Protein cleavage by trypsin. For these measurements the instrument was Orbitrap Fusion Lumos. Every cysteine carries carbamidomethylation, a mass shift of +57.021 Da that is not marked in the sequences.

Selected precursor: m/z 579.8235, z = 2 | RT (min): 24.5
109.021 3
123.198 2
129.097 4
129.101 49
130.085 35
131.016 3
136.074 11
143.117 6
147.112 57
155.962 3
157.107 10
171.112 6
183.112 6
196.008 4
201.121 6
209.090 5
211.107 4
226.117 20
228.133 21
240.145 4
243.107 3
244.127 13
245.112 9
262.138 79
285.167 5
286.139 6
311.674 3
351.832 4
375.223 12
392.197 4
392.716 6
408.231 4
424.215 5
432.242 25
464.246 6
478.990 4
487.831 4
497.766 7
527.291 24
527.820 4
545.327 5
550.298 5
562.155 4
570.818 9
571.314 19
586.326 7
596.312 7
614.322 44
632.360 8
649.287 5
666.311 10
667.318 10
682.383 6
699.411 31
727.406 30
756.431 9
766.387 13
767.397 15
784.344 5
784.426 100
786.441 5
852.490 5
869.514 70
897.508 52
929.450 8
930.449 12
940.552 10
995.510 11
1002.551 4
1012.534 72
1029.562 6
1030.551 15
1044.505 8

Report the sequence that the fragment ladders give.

The precursor, m/z 579.8235 with charge state 2+, has neutral mass 1157.632 Da.

y ladder as read from the C-terminus, with water plus a proton (19.018) as the base:
y1 147.112: +128.094 = K
y2 262.138: +115.026 = D
y3 375.223: +113.085 = L/I
y4 432.242: +57.019 = G
y5 545.327: +113.085 = L/I
y6 632.360: +87.033 = S
y? 1002.551: +370.191 = an open gap
How far from the last y ion to MH+? 156.09 = R

b fragments, read from the N-terminus, starting with one proton (1.007):
b2 285.167: +284.160 = maybe Q + R; order not shown
b4 527.291: +242.124 = maybe E + L/I, or K + N; order not shown
b5 614.322: +87.031 = S
b6 727.406: +113.084 = L/I
b7 784.426: +57.020 = G
b8 897.508: +113.082 = L/I
b9 1012.534: +115.026 = D
Taking water and the last b ion from MH+ leaves 128.10 = K

Between the cleavages of b 285.167 and y 1002.551, by the precursor mass: 128.07 = Q

That gives RQ[gap 242.124]SLGLDK; these steps do not settle the rest. Read L as L or I.

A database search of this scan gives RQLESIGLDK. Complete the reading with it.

LE weighs 242.127, for the gap of 242.124.
The peptide's calculated mass is 1157.640 Da.

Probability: 0.99
Ion assignments:
m/z 147.112: y1
m/z 262.138: y2
m/z 375.223: y3
m/z 432.242: y4
m/z 545.327: y5
m/z 632.360: y6
m/z 1002.551: y9
m/z 285.167: b2
m/z 527.291: b4
m/z 614.322: b5
m/z 727.406: b6
m/z 784.426: b7
m/z 392.716: b7^2+
m/z 897.508: b8
m/z 1012.534: b9
m/z 129.101: y1-18
m/z 130.085: y1-17
m/z 244.127: y2-18
m/z 245.112: y2-17
m/z 596.312: b5-18
m/z 767.397: b7-17
m/z 995.510: b9-17
m/z 497.766: b9-18^2+
m/z 586.326: a5
m/z 699.411: a6
m/z 756.431: a7
m/z 869.514: a8
m/z 570.818: p-18^2+
m/z 571.314: p-17^2+
m/z 143.117: int. IG-28
m/z 171.112: int. IG
m/z 183.112: int. SI-18
m/z 201.121: int. SI
m/z 286.139: int. GLD